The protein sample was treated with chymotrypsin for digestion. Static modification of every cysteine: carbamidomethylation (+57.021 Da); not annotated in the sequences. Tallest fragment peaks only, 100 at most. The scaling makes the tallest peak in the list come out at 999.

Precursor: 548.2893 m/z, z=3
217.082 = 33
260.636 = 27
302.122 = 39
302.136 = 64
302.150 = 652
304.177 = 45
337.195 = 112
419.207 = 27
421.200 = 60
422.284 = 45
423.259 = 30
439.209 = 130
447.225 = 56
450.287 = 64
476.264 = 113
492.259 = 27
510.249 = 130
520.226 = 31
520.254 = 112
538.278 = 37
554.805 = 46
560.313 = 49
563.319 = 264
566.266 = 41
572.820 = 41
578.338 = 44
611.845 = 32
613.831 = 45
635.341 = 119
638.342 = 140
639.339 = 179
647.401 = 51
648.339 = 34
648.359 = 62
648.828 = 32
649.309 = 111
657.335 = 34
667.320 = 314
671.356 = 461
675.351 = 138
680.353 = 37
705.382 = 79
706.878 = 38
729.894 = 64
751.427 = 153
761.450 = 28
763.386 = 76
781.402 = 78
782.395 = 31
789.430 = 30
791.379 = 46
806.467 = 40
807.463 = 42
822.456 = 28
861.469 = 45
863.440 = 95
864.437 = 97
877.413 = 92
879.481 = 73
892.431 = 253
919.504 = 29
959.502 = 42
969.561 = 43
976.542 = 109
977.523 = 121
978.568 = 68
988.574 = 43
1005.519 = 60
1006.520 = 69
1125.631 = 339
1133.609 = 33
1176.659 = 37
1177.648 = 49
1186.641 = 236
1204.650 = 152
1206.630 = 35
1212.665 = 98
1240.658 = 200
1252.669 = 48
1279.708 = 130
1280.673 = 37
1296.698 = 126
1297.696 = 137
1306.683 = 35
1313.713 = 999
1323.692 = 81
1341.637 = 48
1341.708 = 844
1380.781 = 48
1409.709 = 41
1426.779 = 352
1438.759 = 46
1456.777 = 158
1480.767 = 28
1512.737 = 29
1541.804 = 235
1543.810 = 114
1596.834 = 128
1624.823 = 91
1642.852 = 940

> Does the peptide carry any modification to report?
No modification to report.

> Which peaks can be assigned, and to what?
1313.713: a11+
1642.852: parent+
1341.708: b11+
302.150: y2+
671.356: b11++
1426.779: y11+
667.320: b5+
892.431: b7+
1186.641: b10-H2O+
1541.804: y12+
751.427: y6+
1204.650: b10+
638.342: y5+
439.209: y3+
510.249: y4+
1279.708: y10+
977.523: a8+
476.264: y11+++
520.254: b4+
649.309: b5-H2O+
976.542: y8+
864.437: a7+
1323.692: b11-H2O+
705.382: y11-NH3++
879.481: y7+
1006.520: b8+ isotope
421.200: y3-H2O+
1005.519: b8+
1438.759: b12+
304.177: int FR
959.502: y8-NH3+
1176.659: a10+
217.082: b2+
1133.609: b9+
419.207: int DFR
492.259: a4+

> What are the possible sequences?
TDFRFPQIKAHPW, probability 99%